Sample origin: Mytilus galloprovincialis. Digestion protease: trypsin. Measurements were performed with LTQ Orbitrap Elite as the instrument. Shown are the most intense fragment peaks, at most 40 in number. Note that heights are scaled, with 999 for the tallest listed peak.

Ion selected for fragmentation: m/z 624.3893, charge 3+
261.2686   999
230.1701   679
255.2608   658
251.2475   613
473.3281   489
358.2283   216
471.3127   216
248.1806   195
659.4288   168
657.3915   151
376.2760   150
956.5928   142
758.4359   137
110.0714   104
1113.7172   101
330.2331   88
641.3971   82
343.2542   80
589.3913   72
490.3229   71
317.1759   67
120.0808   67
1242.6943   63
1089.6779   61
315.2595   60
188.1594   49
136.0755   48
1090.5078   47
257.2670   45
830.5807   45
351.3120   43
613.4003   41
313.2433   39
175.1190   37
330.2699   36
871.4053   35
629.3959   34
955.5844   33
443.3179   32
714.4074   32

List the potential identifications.
(tmt)-QLWTPWK(tmt)PK(tmt) (secure, 99%)

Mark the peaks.
y1 376.2760
y2 473.3281
y3 830.5807
y5 1113.7172
b1 358.2283
b2 471.3127
b3 657.3915
b4 758.4359
a1 330.2331
a2 443.3179
a3 629.3959
internal PWK(tmt) 641.3971
intact tag 230.1701

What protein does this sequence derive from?
Phospholipid scramblase (MGAL_10B053115, A0A8B6BU30), residues 136 to 144.

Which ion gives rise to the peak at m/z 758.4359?
The annotation at m/z 758.4359 is b4, which stands for the first 4 residues (QLWT), charge 1+.

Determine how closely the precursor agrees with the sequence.
From the calculated m/z, 624.3885, an error of +1.2 ppm follows.